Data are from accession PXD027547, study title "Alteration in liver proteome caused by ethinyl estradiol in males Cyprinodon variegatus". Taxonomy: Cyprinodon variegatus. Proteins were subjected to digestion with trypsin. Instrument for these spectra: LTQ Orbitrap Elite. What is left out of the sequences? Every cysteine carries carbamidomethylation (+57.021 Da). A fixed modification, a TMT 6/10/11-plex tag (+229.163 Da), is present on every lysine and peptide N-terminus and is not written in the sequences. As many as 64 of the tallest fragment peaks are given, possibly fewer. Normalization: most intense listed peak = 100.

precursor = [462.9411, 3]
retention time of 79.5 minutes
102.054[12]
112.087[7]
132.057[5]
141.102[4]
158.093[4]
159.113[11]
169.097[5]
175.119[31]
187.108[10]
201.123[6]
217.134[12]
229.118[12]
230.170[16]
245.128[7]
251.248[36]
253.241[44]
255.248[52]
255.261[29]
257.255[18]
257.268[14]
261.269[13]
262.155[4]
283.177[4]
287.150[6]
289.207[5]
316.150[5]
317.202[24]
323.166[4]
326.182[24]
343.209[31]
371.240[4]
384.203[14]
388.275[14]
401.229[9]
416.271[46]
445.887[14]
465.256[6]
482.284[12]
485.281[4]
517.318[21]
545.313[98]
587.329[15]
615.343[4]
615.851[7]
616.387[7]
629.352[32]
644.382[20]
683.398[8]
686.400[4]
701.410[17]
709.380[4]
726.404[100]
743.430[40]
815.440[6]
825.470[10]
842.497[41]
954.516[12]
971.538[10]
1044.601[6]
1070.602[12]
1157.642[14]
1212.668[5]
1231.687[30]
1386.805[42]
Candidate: SVEVPFRPAR - 99%
Chemical formula: C60[13C]4H104N17[15N]O16
Monoisotopic mass: 1385.7982 Da
Error: +2.3 ppm
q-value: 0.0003
From protein: aconitate hydratase (A0A3Q2DEW0)
Taxon: Cyprinodon variegatus
Annotated peaks: E immonium (102.054); R-NH3 immonium (112.087); PA-CO internal (141.102); y1-NH3 (158.093); PA internal (169.097); y1 (175.119); VE-CO internal (201.123); PF-CO internal (217.134); VE internal (229.118); tag ion (230.170); PF internal (245.128); a1 (289.207); b1 (317.202); y3-NH3 (326.182); y3 (343.209); a2 (388.275); PFR internal (401.229); b2 (416.271); y4-NH3 (482.284); a3 (517.318); b3 (545.313); a4 (616.387); y5-NH3 (629.352); b4 (644.382); y6-NH3 (726.404); y6 (743.430); y7-NH3 (825.470); y7 (842.497); y8-NH3 (954.516); y8 (971.538); b7 (1044.601); y9 (1070.602); prec (1386.805)